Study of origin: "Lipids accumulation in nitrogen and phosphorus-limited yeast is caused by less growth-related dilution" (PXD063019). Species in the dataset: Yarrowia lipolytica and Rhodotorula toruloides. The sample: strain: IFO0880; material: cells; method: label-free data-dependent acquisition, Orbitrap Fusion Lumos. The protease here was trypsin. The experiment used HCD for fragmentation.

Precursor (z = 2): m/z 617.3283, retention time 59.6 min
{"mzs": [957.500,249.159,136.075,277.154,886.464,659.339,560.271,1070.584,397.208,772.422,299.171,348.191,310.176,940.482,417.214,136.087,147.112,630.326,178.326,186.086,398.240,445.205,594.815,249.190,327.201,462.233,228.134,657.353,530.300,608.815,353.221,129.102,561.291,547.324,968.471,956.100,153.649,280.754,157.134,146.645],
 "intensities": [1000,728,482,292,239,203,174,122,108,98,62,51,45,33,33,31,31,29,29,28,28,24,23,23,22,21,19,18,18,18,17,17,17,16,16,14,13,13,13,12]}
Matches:
- YLANLVYSYK (very strong)
PTMs: none | Formula: C60H88N12O16 | Error: -1.7 ppm | Intensity explained: 92% | Bond coverage: 9 of 9 | Order not shown by the fragments: none
Assigned peaks: y1-18 = 129.102, imm Y = 136.075, y1 = 147.112, internal AN = 186.086, internal NL = 228.134, a2 = 249.159, b2 = 277.154, internal LAN = 299.171, y2 = 310.176, internal NLV = 327.201, b3 = 348.191, y3 = 397.208, internal ANLV = 398.240, b4-17 = 445.205, b4 = 462.233, y4 = 560.271, parent-17^2 = 608.815, b6-17 = 657.353, y5 = 659.339, y6 = 772.422, y7 = 886.464, y8-17 = 940.482, y8 = 957.500, y9 = 1070.584